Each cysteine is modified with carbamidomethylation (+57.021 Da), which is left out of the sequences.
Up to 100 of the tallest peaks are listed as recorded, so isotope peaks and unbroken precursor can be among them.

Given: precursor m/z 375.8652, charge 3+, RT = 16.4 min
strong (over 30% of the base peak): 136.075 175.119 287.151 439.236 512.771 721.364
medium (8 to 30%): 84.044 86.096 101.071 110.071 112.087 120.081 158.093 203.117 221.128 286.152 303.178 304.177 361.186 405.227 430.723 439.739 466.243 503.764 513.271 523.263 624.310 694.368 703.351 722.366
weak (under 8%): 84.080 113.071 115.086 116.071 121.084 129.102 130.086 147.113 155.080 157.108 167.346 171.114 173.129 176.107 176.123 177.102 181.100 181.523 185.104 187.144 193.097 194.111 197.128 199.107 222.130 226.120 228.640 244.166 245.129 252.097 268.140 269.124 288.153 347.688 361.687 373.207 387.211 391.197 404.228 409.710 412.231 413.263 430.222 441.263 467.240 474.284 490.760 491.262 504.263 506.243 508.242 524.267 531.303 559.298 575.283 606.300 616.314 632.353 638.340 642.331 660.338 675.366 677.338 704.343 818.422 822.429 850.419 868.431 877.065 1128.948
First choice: TFRPTGYQR (confidence 99%)
PTMs: none; Calculated monoisotopic mass: 1124.5727 Da; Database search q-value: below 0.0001; From protein: Rhoptry neck protein 2 (RON2, B6KV60); Protein's organism: Toxoplasma gondii; Neutral mass: 1124.574 Da
What each peak is:
y(1): 175.119
y(2): 303.178
y(3): 466.243
y(4): 523.263
y(5): 624.310
y(6): 721.364
y(6)^2: 361.186
y(7)^2: 439.236
y(8)^2: 512.771
b(3): 405.227
b(3)^2: 203.117
y(1)-18: 157.108
y(1)-17: 158.093
y(2)-17: 286.152
y(5)-18: 606.300
y(6)-18: 703.351
y(6)-17: 704.343
y(7)-17^2: 430.723
y(8)-18^2: 503.764
b(3)-18: 387.211
b(3)-18^2: 194.111
b(6)-18: 642.331
a(2): 221.128
int. PT-28: 171.114
int. PT-18: 181.100
int. PT: 199.107
int. FR: 304.177
int. RPTG: 412.231
imm. Q-17: 84.044
imm. Q: 101.071
imm. R-17: 112.087
imm. F: 120.081
imm. Y: 136.075
imm. F M+1: 121.084
y(1) M+1: 176.123
a(2) M+1: 222.130
y(6)^2 M+1: 361.687
y(7)^2 M+1: 439.739
y(8)-18^2 M+1: 504.263
y(8)^2 M+1: 513.271
y(4) M+1: 524.267
y(6) M+1: 722.366

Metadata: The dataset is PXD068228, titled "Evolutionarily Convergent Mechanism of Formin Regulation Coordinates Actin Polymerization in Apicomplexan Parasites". The sample was obtained from Toxoplasma gondii ME49. The proteins were cleaved with trypsin. Instrument: Orbitrap Eclipse.